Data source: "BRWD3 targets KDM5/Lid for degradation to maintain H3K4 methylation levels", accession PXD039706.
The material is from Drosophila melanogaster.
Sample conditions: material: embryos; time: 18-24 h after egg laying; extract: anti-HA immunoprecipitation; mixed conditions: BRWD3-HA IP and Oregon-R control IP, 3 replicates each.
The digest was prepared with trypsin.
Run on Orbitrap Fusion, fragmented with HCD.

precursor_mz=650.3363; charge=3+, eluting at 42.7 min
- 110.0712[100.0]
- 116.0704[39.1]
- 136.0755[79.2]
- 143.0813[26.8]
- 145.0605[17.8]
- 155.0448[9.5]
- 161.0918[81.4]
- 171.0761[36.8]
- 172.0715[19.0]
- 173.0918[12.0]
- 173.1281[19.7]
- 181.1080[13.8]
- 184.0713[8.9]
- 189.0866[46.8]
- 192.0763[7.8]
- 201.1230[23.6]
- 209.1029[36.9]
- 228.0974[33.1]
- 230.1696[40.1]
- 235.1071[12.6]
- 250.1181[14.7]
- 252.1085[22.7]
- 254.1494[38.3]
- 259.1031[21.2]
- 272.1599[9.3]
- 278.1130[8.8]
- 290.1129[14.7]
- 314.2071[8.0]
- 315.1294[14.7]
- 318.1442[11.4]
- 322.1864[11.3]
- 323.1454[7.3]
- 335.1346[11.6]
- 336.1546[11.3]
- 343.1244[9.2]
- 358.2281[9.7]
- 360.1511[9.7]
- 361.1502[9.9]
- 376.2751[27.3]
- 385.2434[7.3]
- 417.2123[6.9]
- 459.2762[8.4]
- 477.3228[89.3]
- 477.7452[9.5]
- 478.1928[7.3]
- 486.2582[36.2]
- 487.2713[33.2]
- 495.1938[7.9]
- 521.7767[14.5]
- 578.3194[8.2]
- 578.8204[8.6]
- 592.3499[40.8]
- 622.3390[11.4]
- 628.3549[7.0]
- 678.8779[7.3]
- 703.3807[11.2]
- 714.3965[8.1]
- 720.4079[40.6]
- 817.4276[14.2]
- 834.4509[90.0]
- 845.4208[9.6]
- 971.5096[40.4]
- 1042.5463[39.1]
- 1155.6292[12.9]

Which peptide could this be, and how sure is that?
{"TSGNYATVIAHNQDTK[TMT6plex]": "99%"}

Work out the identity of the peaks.
imm H (110.0712) | y5+ (834.4509) | y2+ (477.3228) | a2+ (161.0918) | imm Y (136.0755) | b2+ (189.0866) | y3+ (592.3499) | y4+ (720.4079) | y6+ (971.5096) | cleaved tag (230.1696) | y7+ (1042.5463) | int(ATV-H2O) (254.1494) | int(AH) (209.1029) | b2-H2O+ (171.0761) | y6++ (486.2582) | b3-H2O+ (228.0974) | y1+ (376.2751) | int(TV) (201.1230) | int(HN) (252.1085) | int(SGN) (259.1031) | int(TV-CO) (173.1281) | int(GN) (172.0715) | int(SG) (145.0605) | int(NY-CO) (250.1181) | y7++ (521.7767) | y5-NH3+ (817.4276) | int(AH-CO) (181.1080) | y8+ (1155.6292) | int(YA) (235.1071) | int(AT) (173.0918) | int(GNY) (335.1346) | int(YAT-H2O) (318.1442) | int(YAT) (336.1546) | int(IAH) (322.1864) | y4-NH3+ (703.3807) | b4+ (360.1511) | y6-NH3++ (477.7452) | int(ATV) (272.1599) | b4-NH3+ (343.1244) | int(NY) (278.1130) | y8++ isotope (578.8204) | y8++ (578.3194) | int(TVI) (314.2071) | int(HNQD) (495.1938) | int(ATVI) (385.2434) | int(AHN) (323.1454)

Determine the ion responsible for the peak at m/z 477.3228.
It is y2+ at m/z 477.3228: the last 2 residues (TK), charge 1+.

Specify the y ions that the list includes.
y1, y2, y3, y4, y5, y6, y7 and y8.

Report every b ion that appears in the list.
b2 and b4.

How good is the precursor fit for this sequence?
Expected m/z 650.3357; deviation +0.9 ppm.